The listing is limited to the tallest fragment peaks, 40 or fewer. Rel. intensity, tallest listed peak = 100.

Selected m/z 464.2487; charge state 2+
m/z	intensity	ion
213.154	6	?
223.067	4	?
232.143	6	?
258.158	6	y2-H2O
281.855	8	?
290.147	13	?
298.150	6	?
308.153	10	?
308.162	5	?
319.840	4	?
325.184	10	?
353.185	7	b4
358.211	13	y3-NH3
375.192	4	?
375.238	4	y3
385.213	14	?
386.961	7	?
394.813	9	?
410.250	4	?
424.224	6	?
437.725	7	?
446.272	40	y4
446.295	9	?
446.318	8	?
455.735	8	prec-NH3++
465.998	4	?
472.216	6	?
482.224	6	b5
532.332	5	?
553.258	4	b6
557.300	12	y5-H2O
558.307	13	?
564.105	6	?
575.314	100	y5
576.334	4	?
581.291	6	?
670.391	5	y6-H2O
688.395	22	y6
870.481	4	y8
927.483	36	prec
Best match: GE[-18.0106]ALEAVTR - probable, 85%; or anything else - unlikely, 15%
PTMs: dehydration on E2; Chemical formula: C39H66N12O14; Monoisotopic mass: 926.4821 Da; Mass error: +0.8 ppm; Organism: Caulobacter vibrioides; Precursor neutral mass: 926.483 Da

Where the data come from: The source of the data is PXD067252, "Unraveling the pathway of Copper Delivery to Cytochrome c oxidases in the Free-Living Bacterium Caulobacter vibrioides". Sample from Caulobacter vibrioides NA1000. The sample: strain: NA1000; material: whole cells. The protein sample was treated with trypsin for digestion. Data were collected on timsTOF Pro.